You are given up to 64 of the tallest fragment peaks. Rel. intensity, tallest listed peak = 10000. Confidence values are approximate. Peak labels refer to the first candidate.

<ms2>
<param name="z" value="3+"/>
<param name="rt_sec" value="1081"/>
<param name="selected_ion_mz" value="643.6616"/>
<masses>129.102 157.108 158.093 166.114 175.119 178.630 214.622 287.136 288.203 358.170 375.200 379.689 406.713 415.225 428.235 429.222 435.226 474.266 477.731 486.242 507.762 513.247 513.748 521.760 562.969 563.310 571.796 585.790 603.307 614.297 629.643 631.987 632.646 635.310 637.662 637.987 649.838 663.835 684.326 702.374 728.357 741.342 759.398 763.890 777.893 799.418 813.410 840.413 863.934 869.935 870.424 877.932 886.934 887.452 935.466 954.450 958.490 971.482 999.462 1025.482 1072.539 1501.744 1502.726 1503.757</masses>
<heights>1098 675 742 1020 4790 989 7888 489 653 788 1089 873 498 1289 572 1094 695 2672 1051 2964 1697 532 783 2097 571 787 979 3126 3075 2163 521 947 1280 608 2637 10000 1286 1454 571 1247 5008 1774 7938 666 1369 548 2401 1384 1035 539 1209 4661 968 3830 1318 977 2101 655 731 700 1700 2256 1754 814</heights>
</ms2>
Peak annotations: y1+ = 175.12 | y3+ = 375.20 | y4+ = 474.27 | y5+ = 603.31 | y6+ = 702.37 | y7+ = 759.40 | y8+ = 887.45 | y9+ = 958.49 | y10+ = 1072.54 | y14+ = 1501.74 | y16++ = 886.93 | b2++ = 157.11 | b3+ = 428.24 | b3++ = 214.62 | b6++ = 379.69 | b7++ = 429.22 | b8+ = 971.48 | b8++ = 486.24 | b9++ = 521.76 | b10++ = 585.79 | b11++ = 614.30 | b12++ = 663.84 | b13++ = 728.36 | b14++ = 777.89 | b15++ = 813.41 | b16++ = 877.93 | y1-NH3+ = 158.09 | y2-NH3+ = 287.14 | y3-NH3+ = 358.17 | y8-NH3+ = 870.42 | y8-H2O++ = 435.23 | b5-NH3+ = 684.33 | b6-NH3+ = 741.34 | b7-NH3+ = 840.41 | b8-NH3+ = 954.45 | b8-NH3++ = 477.73 | b9-NH3+ = 1025.48 | b9-NH3++ = 513.25 | precursor-H2O+++ = 637.66 | precursor-NH3+++ = 637.99
Proposed sequence: RRDWSGVNAQGVEVAER (almost certain)
Chemical formula: C80H129N29O27 | Theoretical neutral mass: 1927.9613 Da | Bonds covered: 14 of 16 | From protein: Histidinol dehydrogenase (Amuc_1714, B2UMH6) | Protein's organism: Akkermansia muciniphila | Observed mass: 1927.963 Da

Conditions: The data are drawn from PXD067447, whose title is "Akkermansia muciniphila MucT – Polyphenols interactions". Species of origin: Akkermansia muciniphila ATCC BAA-835. Protein cleavage by trypsin. The measurements used Orbitrap Exploris 480 as the mass spectrometer and HCD for fragmentation.